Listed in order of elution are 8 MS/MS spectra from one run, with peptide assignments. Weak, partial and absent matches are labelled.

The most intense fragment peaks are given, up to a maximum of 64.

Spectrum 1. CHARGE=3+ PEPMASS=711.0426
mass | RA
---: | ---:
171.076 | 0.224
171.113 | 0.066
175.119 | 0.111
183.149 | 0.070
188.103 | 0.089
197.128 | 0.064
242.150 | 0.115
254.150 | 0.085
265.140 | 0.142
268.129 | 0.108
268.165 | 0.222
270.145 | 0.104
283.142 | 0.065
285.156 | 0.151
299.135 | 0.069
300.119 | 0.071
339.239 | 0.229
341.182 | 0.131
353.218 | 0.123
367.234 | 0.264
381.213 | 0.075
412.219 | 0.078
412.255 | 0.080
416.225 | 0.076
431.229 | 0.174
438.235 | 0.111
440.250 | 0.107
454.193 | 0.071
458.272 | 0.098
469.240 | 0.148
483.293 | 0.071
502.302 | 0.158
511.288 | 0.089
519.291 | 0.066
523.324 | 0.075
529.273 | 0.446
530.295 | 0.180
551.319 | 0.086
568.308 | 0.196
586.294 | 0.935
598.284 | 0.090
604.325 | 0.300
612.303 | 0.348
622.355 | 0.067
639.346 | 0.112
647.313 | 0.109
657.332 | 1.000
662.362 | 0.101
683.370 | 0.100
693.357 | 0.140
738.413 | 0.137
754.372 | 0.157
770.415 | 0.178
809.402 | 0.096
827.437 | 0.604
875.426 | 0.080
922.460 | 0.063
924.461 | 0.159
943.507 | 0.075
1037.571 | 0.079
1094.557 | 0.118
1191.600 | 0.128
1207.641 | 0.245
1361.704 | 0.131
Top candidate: GLP[Oxidation]GVAGAVGEP[Oxidation]GPLGIAGP[Oxidation]P[Oxidation]GAR - 70%
Explained peaks:
175.119: y(1)
416.225: y(4)
529.273: y(5)
265.140: y(5)²⁺
586.294: y(6)
657.332: y(7)
770.415: y(8)
827.437: y(9)
1037.571: y(11)
519.291: y(11)²⁺
1207.641: y(13)
604.325: y(13)²⁺
171.113: b(2)
341.182: b(4)
440.250: b(5)
511.288: b(6)
568.308: b(7)
639.346: b(8)
738.413: b(9)
1094.557: b(13)
1191.600: b(14)
1361.704: b(16)
412.255: a(5)
483.293: a(6)
171.076: int P[Oxidation]G
242.150: int GIA
268.129: int P[Oxidation]GP
268.165: int GPL
270.145: int P[Oxidation]GV
285.156: int GVAG
300.119: int GEP[Oxidation]
381.213: int P[Oxidation]GPL
438.235: int P[Oxidation]GPLG
469.240: int P[Oxidation]GVAGA
551.319: int P[Oxidation]GPLGI

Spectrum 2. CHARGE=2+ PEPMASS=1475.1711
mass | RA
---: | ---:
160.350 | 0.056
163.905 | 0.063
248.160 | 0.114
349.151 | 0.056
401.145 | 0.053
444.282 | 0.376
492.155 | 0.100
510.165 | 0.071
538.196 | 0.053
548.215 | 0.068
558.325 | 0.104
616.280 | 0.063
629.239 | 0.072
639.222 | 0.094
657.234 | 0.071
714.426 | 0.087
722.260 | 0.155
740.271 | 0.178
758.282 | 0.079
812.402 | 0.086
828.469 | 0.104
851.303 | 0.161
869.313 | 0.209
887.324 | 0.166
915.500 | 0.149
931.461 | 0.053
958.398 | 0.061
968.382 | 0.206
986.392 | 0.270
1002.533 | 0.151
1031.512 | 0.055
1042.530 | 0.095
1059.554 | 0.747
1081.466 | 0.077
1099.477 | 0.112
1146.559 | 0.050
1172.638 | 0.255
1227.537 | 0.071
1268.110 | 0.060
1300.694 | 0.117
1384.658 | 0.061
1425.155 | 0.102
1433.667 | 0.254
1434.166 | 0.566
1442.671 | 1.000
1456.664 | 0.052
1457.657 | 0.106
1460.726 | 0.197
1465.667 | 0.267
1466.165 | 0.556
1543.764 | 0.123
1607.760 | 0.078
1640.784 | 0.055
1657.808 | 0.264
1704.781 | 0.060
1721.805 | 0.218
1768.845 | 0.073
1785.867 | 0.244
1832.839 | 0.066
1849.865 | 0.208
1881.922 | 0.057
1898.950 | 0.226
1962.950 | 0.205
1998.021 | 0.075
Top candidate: EGYC[Carbamidomethyl]FTEVLQNM[Oxidation]C[Carbamidomethyl]QIGSSNRNPVTK selected as M+1 - 99%
From protein: Fibrillin-1 (FBN1, P35555) | Protein positions: 2336-2360 | Species: Homo sapiens
Explained peaks:
248.160: y(2)
444.282: y(4)
558.325: y(5)
714.426: y(6)
828.469: y(7)
915.500: y(8)
1002.533: y(9)
1059.554: y(10)
1172.638: y(11)
1300.694: y(12)
1460.726: y(13)
1607.760: y(14)
1721.805: y(15)
1849.865: y(16)
1962.950: y(17)
1031.512: y(18)²⁺
1146.559: y(20)²⁺
510.165: b(4)
657.234: b(5)
758.282: b(6)
887.324: b(7)
986.392: b(8)
1099.477: b(9)
1227.537: b(10)
1042.530: y(10)-NH3
1543.764: y(14)-CH4SO
1657.808: y(15)-CH4SO
1704.781: y(15)-NH3
1785.867: y(16)-CH4SO
1832.839: y(16)-NH3
1898.950: y(17)-CH4SO
1998.021: y(18)-CH4SO
492.155: b(4)-H2O
639.222: b(5)-H2O
740.271: b(6)-H2O
869.313: b(7)-H2O
968.382: b(8)-H2O
1081.466: b(9)-H2O
629.239: a(5)
958.398: a(8)
1442.671: p-CH4SO²⁺
1465.667: p-H2O²⁺
1466.165: p-NH3²⁺
538.196: int C[Carbamidomethyl]FTE

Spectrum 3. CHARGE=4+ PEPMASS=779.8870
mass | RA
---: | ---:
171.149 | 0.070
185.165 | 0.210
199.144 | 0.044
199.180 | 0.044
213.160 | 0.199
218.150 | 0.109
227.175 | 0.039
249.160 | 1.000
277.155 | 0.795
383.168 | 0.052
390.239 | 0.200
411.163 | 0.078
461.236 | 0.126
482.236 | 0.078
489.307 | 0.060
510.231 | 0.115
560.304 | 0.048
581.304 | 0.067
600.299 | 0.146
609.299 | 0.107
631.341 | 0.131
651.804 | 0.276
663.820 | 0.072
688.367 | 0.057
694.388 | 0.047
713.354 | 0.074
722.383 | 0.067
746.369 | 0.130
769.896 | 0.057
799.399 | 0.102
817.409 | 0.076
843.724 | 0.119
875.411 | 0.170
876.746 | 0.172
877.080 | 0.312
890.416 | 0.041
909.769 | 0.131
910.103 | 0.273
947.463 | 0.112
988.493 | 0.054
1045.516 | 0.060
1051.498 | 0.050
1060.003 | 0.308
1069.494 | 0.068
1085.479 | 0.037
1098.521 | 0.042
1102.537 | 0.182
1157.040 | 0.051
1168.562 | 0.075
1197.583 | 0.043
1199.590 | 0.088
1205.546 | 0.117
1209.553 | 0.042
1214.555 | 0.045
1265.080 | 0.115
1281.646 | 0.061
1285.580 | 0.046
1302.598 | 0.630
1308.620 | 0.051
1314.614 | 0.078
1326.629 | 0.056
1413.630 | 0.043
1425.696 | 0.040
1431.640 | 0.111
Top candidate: YLIVVTDGHPLEGYKEPCGGLEDAVNEAK - 99%
From protein: Collagen alpha-1(VI) chain (COL6A1, P12109) | Protein positions: 152-180 | Species: Homo sapiens
Explained peaks:
218.150: y(2)
461.236: y(4)
560.304: y(5)
631.341: y(6)
746.369: y(7)
875.411: y(8)
988.493: y(9)
1045.516: y(10)
1102.537: y(11)
1205.546: y(12)
1302.598: y(13)
651.804: y(13)²⁺
1431.640: y(14)
890.416: y(17)²⁺
1060.003: y(20)²⁺
1157.040: y(22)²⁺
1214.555: y(23)²⁺
1265.080: y(24)²⁺
843.724: y(24)³⁺
1314.614: y(25)²⁺
876.746: y(25)³⁺
909.769: y(26)³⁺
947.463: y(27)³⁺
277.155: b(2)
390.239: b(3)
489.307: b(4)
1285.580: y(13)-NH3
1413.630: y(14)-H2O
1051.498: y(20)-NH3²⁺
249.160: a(2)
171.149: int VV-CO
185.165: int IV-CO
199.144: int VV
199.180: int LI-CO
213.160: int IV
227.175: int LI
411.163: int TDGH
688.367: int PLEGYK
877.080: y(25)³⁺ iso1
910.103: y(26)³⁺ iso1

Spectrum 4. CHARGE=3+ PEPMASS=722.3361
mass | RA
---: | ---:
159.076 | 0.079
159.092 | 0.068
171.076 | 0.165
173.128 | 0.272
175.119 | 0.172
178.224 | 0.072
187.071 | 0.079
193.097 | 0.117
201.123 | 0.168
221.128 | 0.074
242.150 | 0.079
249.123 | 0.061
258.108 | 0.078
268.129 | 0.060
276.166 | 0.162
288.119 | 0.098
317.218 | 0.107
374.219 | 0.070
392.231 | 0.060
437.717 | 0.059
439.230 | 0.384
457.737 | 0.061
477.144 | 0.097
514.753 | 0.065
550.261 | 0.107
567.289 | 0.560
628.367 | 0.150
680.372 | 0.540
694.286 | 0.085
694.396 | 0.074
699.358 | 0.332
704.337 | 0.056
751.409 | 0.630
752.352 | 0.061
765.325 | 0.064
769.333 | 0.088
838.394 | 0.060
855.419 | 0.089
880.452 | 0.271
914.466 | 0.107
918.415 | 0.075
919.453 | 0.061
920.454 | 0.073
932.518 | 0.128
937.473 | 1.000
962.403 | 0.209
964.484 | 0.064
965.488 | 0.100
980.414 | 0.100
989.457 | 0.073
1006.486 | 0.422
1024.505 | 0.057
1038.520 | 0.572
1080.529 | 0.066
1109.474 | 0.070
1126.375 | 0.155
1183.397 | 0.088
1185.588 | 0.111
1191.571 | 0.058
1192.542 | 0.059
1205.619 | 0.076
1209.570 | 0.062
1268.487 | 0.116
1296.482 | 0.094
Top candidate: SLQW[Dioxidation]M[Oxidation]AGGTFTGEALQYTR - 85%
From protein: Collagen alpha-1(VI) chain (COL6A1, P12109) | Protein positions: 693-711 | Species: Homo sapiens
Explained peaks:
175.119: y(1)
276.166: y(2)
439.230: y(3)
567.289: y(4)
680.372: y(5)
751.409: y(6)
880.452: y(7)
937.473: y(8)
1038.520: y(9)
1185.588: y(10)
201.123: b(2)
694.286: b(5)
765.325: b(6)
980.414: b(9)
550.261: y(4)-NH3
920.454: y(8)-NH3
962.403: b(9)-H2O
1109.474: b(10)-H2O
173.128: a(2)
159.076: int GT
187.071: int GE
221.128: int TF-CO
242.150: int LQ
249.123: int TF
258.108: int GEA
288.119: int TGE
159.092: W immonium

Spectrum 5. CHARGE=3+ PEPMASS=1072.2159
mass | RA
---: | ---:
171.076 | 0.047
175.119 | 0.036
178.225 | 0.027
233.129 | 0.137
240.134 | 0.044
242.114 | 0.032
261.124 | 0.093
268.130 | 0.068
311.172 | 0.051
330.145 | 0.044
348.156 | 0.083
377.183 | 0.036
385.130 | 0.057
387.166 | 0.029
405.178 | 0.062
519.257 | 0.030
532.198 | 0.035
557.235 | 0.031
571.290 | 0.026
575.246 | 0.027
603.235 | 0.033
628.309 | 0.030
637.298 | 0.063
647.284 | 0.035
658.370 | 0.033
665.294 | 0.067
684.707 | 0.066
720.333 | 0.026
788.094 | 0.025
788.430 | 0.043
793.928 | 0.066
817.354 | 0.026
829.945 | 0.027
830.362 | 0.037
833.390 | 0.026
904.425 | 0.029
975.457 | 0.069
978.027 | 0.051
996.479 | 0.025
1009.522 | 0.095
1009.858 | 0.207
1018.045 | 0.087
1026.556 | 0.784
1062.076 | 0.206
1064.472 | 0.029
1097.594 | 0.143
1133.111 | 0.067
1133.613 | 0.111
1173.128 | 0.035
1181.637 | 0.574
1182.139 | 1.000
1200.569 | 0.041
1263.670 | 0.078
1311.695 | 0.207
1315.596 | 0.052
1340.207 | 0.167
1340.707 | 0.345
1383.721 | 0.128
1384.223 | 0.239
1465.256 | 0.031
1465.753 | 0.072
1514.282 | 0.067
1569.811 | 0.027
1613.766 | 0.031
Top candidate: STPYSGPYPAAAPPLSAPNYPTISRPLIC[Carbamidomethyl]R - 90%
From protein: Fibulin-5 (FBLN5, Q9UBX5) | Protein positions: 85-114 | Species: Homo sapiens | Termini: one end was not made by the enzyme
Explained peaks:
175.119: y(1)
658.370: y(5)
793.928: y(13)²⁺
978.027: y(17)²⁺
1026.556: y(18)²⁺
1062.076: y(19)²⁺
1097.594: y(20)²⁺
1133.111: y(21)²⁺
1181.637: y(22)²⁺
1311.695: y(24)²⁺
1340.207: y(25)²⁺
1383.721: y(26)²⁺
1465.256: y(27)²⁺
1009.522: y(28)³⁺
1569.811: y(13)-NH3
1018.045: y(18)-NH3²⁺
1173.128: y(22)-NH3²⁺
171.076: b(2)-H2O
268.130: b(3)-H2O
575.246: b(6)-H2O
233.129: int PY-CO
240.134: int PAA
242.114: int SGP
261.124: int PY
311.172: int PAAA
330.145: int PYS-H2O
348.156: int PYS
405.178: int PYSG
571.290: int PYPAAA
665.294: int PYSGPY
1009.858: y(28)³⁺ iso1
1133.613: y(21)²⁺ iso1
1182.139: y(22)²⁺ iso1
1340.707: y(25)²⁺ iso1
1384.223: y(26)²⁺ iso1
1465.753: y(27)²⁺ iso1

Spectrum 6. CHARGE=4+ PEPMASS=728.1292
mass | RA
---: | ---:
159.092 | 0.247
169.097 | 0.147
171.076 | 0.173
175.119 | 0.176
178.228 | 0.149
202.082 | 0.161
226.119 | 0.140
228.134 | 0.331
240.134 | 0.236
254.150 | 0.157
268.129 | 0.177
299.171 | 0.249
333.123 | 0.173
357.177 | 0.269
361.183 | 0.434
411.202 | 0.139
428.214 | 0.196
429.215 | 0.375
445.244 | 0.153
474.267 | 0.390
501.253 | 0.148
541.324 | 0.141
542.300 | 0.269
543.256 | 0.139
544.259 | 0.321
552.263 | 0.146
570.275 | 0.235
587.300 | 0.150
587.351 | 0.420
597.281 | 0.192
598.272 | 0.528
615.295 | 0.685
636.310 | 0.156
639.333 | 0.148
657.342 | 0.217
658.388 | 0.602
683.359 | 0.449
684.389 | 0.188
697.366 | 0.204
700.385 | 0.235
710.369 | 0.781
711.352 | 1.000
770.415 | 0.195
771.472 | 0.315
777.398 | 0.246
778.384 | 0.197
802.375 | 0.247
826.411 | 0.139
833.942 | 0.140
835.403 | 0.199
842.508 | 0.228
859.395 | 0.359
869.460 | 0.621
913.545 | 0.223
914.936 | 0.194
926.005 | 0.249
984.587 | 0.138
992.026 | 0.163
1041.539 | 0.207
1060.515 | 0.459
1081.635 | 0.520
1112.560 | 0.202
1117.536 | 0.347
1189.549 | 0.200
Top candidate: AQLQHEAGPGAGPGADLGAEPAAALALLGER selected as M+1 - 99%
From protein: Angiopoietin-related protein 6 (ANGPTL6, Q8NI99) | Protein positions: 112-142 | Species: Homo sapiens
Explained peaks:
175.119: y(1)
361.183: y(3)
474.267: y(4)
587.351: y(5)
658.388: y(6)
771.472: y(7)
842.508: y(8)
913.545: y(9)
984.587: y(10)
1081.635: y(11)
541.324: y(11)²⁺
778.384: b(7)
835.403: b(8)
1060.515: b(11)
1117.536: b(12)
636.310: b(14)²⁺
226.119: int AGP
240.134: int PAA
357.177: int GADL

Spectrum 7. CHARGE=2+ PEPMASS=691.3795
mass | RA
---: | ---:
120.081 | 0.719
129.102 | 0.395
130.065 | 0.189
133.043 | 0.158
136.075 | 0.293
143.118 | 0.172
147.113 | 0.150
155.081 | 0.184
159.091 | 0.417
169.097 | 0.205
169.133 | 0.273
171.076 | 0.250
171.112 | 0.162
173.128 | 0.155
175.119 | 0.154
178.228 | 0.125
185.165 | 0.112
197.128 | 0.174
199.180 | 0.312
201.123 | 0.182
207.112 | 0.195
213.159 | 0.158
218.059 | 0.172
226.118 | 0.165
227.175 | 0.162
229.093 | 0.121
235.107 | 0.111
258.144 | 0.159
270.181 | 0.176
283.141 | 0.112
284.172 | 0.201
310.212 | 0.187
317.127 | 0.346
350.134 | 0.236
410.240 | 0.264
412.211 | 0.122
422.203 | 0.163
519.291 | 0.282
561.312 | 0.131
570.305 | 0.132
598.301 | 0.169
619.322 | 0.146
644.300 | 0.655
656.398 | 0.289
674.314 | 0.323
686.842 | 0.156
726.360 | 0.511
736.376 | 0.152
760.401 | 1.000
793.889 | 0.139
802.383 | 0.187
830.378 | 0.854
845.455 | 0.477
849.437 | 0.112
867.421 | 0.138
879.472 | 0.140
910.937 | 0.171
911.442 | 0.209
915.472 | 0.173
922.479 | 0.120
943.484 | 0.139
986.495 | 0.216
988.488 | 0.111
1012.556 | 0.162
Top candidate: C[Carbamidomethyl]GVPAIQPVLSGLA - 65%
Explained peaks:
656.398: y(7)
218.059: b(2)
317.127: b(3)
598.301: b(6)
726.360: b(7)
922.479: b(9)
133.043: a(1)
570.305: a(6)

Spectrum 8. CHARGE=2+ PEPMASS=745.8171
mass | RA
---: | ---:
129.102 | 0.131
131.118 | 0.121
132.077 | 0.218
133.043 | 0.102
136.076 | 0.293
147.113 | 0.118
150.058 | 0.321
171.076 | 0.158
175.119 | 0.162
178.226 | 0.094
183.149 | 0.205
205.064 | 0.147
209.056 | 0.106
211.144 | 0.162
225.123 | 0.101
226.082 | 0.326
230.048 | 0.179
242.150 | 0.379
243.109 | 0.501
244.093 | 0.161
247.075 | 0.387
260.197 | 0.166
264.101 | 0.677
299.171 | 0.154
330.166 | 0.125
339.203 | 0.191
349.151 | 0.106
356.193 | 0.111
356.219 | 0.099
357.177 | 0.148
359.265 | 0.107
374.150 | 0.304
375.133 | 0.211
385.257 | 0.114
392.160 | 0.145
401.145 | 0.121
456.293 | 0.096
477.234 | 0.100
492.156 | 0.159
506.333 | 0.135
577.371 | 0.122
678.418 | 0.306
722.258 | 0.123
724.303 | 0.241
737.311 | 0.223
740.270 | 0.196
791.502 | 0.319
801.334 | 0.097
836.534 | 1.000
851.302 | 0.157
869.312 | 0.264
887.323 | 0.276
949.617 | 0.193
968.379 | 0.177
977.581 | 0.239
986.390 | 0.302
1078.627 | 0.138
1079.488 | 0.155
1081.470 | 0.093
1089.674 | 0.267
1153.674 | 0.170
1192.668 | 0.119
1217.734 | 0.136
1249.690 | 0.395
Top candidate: EGYC[Carbamidomethyl]FTEVLQNM - 90%
From protein: Fibrillin-1 (FBN1, P35555) | Protein positions: 2336-2347 | Species: Homo sapiens | Termini: one end was not made by the enzyme
Explained peaks:
150.058: y(1)
264.101: y(2)
392.160: y(3)
887.323: b(7)
986.390: b(8)
247.075: y(2)-NH3
374.150: y(3)-H2O
375.133: y(3)-NH3
492.156: b(4)-H2O
740.270: b(6)-H2O
869.312: b(7)-H2O
968.379: b(8)-H2O
1081.470: b(9)-H2O
737.311: p-NH3²⁺
330.166: int TEV
356.193: int LQN
477.234: int FTEV
133.043: C(cam) immonium
136.076: Y immonium

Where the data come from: Species sampled: Homo sapiens. The protease here was trypsin. The spectra come from Orbitrap Fusion Lumos, and fragmentation was by HCD.